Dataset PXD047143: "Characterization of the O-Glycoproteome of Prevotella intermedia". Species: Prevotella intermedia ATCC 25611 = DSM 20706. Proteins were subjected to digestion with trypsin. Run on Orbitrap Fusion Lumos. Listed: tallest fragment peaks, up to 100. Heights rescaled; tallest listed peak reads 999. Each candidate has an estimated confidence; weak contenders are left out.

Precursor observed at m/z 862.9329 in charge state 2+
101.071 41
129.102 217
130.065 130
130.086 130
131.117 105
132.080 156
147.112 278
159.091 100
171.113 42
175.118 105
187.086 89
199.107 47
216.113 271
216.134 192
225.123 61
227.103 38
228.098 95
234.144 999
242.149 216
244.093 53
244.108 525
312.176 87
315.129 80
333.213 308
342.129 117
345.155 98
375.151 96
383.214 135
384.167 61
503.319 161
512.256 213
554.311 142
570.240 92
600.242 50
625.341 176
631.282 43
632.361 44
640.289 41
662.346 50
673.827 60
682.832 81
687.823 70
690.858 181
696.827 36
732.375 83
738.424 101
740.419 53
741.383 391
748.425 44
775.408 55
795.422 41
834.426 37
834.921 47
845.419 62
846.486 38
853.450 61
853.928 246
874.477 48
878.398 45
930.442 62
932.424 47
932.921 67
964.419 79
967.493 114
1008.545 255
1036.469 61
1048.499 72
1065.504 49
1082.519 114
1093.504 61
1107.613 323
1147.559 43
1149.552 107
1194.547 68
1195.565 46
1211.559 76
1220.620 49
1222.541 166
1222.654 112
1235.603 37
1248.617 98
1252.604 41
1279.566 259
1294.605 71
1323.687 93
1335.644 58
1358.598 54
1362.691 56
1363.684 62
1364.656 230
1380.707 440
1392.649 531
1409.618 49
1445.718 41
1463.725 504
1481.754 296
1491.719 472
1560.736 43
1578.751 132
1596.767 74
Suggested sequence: GWTGTDVGRYEGLVSK (near certain)
Monoisotopic mass: 1723.8529 Da | Matched intensity: 68% | Backbone bonds with an ion: 13 of 15 | Observed mass: 1723.851 Da | Order taken from the database: T5-D6, G8-R9
Peak annotations: {"y1": 147.112, "y2": 234.144, "y3": 333.213, "y5": 503.319, "y6": 632.361, "y7": 795.422, "y9": 1008.545, "y10": 1107.613, "y10^2+": 554.311, "y12": 1323.687, "y12^2+": 662.346, "y13": 1380.707, "y13^2+": 690.858, "y14": 1481.754, "y14^2+": 741.383, "y15^2+": 834.426, "b2": 244.108, "b3": 345.155, "b9": 930.442, "b10": 1093.504, "b11": 1222.541, "b12": 1279.566, "b12^2+": 640.289, "b13": 1392.649, "b13^2+": 696.827, "b14": 1491.719, "b15": 1578.751, "y1-H2O": 129.102, "y1-NH3": 130.086, "y2-H2O": 216.134, "y13-H2O": 1362.691, "y13-NH3": 1363.684, "y14-H2O^2+": 732.375, "b4-H2O": 384.167, "b6-H2O": 600.242, "b12-H2O^2+": 631.282, "b13-H2O^2+": 687.823, "b15-H2O": 1560.736, "a2": 216.113, "a10": 1065.504, "a11": 1194.547, "a13": 1364.656, "a14": 1463.725, "precursor-H2O^2+": 853.928, "internal-GL": 171.113, "internal-TGTD": 375.151, "immonium W": 159.091, "y15^2+ isotope": 834.921}